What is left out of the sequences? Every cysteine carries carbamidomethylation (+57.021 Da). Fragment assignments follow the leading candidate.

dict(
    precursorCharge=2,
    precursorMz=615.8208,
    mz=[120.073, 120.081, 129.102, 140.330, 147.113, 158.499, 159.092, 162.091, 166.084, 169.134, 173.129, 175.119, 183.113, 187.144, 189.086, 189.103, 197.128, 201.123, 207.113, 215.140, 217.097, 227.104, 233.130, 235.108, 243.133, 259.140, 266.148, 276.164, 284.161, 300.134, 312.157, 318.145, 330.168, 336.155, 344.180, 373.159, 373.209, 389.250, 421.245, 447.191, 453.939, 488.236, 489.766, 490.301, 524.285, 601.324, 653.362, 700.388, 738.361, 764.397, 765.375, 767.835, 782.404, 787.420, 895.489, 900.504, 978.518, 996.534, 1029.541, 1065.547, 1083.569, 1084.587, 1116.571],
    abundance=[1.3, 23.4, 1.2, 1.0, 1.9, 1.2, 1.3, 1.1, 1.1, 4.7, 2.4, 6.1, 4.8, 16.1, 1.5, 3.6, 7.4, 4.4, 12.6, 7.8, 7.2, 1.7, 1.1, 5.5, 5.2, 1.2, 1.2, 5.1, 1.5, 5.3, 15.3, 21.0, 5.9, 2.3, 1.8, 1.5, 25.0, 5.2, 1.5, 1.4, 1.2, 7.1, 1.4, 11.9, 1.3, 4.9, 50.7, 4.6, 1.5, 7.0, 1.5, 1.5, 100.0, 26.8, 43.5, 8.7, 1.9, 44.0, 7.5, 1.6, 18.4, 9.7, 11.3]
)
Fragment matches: 175.12 = y1 +R; 276.16 = y2 +T; 389.25 = y3 +I; 490.30 = y4 +T; 653.36 = y5 +Y; 782.40 = y6 +E; 895.49 = y7 +I; 996.53 = y8 +T; 1083.57 = y9 +S; 235.11 = b2 +FS; 336.16 = b3 +T; 259.14 = y2-NH3; 764.40 = y6-H2O; 765.38 = y6-NH3; 978.52 = y8-H2O; 489.77 = y8-H2O^2; 217.10 = b2-H2O; 318.15 = b3-H2O; 207.11 = a2; 187.14 = int(TI-CO); 189.09 = int(ST); 197.13 = int(TI-H2O); 215.14 = int(TI); 243.13 = int(IE); 344.18 = int(TIE); 120.08 = imm. F
Sequence: FSTIEYTITR
Estimated confidence: 99%
Formula: C56H87N13O18; Calculated mass: 1229.6292 Da; Bond coverage: 9 of 9; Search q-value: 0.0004; Cleavage: one end was not made by the enzyme; Order not fixed by the main ion series: none

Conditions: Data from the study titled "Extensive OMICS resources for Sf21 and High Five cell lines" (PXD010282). Organisms in this study: Spodoptera frugiperda and Trichoplusia ni. Protease used: trypsin. The peak lists were processed by MaxQuant, which moves fragments of known charge to their 1+ m/z.